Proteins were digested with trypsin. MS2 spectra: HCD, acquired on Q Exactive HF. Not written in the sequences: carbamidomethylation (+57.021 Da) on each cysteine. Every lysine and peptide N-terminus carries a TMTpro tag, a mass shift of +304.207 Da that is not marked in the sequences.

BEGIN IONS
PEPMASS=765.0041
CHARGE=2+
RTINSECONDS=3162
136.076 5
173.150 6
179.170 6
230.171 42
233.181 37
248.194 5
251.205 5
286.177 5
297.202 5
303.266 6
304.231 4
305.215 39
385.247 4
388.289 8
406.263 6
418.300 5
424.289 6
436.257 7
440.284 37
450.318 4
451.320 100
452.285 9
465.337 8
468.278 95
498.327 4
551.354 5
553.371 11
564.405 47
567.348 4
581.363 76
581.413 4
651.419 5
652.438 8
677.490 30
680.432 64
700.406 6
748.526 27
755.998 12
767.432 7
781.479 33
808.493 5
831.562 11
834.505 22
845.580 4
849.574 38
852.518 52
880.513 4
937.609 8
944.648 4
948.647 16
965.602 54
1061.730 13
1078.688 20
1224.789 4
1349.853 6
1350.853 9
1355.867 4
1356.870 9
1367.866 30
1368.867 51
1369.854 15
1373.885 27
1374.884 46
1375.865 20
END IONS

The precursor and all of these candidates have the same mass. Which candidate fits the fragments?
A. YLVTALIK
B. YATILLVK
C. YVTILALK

Best fit: A

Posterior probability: 99%
Peak annotations: 136.076 (imm Y) | 286.177 (internal TAL) | 305.215 (whole tag) | 385.247 (internal LVTA) | 440.284 (a1) | 451.320 (y1) | 468.278 (b1) | 553.371 (a2) | 564.405 (y2) | 581.363 (b2) | 652.438 (a3) | 677.490 (y3) | 680.432 (b3) | 748.526 (y4) | 755.998 (parent-H2O(2+)) | 781.479 (b4) | 831.562 (y5-H2O) | 834.505 (b5-H2O) | 849.574 (y5) | 852.518 (b5) | 937.609 (a6) | 948.647 (y6) | 965.602 (b6) | 1061.730 (y7) | 1078.688 (b7)